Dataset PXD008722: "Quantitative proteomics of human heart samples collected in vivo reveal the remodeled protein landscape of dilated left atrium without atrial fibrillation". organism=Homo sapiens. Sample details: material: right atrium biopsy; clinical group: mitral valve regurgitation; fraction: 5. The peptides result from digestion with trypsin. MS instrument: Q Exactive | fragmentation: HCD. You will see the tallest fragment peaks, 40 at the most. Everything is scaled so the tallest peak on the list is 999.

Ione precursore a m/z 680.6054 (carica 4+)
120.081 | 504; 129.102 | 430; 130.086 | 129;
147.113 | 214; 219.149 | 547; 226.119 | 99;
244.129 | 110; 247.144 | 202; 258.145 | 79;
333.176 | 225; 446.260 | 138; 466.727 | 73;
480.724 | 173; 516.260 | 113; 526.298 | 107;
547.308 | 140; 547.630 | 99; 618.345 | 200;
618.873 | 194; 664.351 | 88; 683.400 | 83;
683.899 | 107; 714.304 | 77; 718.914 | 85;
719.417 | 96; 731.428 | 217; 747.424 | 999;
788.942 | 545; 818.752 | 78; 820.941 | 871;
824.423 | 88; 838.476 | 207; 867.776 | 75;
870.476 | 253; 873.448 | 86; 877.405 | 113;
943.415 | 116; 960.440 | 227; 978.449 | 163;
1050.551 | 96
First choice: VFDKESNGTVM[Oxidation]GAELRHVLATLGEK via the M+2 peak
Confidence: almost certain, 99%
Modifications: oxidation on M11; Elemental formula: C117H193N33O39S; Monoisotopic mass: 2716.3854 Da; Matched intensity: 89%; Cleavages seen: 15 of 24; Protein match: Myosin light chain 4 (MYL4, P12829); Organism: Homo sapiens; Order not shown by the fragments: D3-G8, L15-V18, G23-E24
Fragment ions: 120.081 is imm F, 129.102 is y1-H2O, 130.086 is y1-NH3, 147.113 is y1, 219.149 is a2, 244.129 is int DK, 247.144 is b2, 258.145 is y2-H2O, 333.176 is y3, 446.260 is y4, 480.724 is b9-H2O^2, 547.308 is y5, 547.630 is y15^3, 618.345 is y6, 618.873 is y11^2, 683.400 is y12^2, 683.899 is y12^2 M+1, 718.914 is y13^2, 719.417 is y13^2 M+1, 731.428 is y7, 747.424 is y14^2, 788.942 is y15-CH4SO^2, 820.941 is y15^2, 824.423 is y23^3, 838.476 is y16-CH4SO^2, 870.476 is y16^2, 873.448 is y24^3, 877.405 is b8, 960.440 is b9-H2O, 978.449 is b9